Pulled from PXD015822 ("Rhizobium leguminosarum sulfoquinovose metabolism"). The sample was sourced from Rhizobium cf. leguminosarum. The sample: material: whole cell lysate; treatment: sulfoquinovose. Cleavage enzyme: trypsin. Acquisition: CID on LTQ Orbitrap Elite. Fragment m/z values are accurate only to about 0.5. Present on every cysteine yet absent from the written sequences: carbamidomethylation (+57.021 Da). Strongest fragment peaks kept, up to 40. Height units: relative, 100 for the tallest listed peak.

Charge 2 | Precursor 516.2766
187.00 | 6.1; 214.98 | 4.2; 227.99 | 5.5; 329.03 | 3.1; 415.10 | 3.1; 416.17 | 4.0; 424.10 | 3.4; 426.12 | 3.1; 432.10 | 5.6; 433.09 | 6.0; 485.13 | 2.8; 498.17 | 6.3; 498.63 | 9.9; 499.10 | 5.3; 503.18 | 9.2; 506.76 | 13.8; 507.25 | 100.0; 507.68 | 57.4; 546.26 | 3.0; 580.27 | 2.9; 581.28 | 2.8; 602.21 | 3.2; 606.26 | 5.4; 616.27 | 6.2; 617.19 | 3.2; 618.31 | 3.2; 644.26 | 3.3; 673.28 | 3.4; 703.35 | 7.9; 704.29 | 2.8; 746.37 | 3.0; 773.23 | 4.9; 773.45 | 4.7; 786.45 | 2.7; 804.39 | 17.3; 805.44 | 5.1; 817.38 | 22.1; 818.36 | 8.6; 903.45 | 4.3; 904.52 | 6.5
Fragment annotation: 227.99 is b2 | 329.03 is b3 | 416.17 is b4 | 485.13 is y5-H2O | 503.18 is y5 | 507.25 is precursor-H2O++ | 644.26 is b6 | 703.35 is y7 | 704.29 is y7 isotope | 804.39 is y8 | 805.44 is y8 isotope
Possible identities:
#1 INTSLDAAAR: very high
Elemental formula: C42H74N14O16; Calculated monoisotopic mass: 1030.5407 Da; Precursor mass error: -2.0 ppm; Matched intensity: 43%; Bonds covered: 5 of 9; Neutral mass: 1030.539 Da; Order taken from the database: I1-N2, A7-R10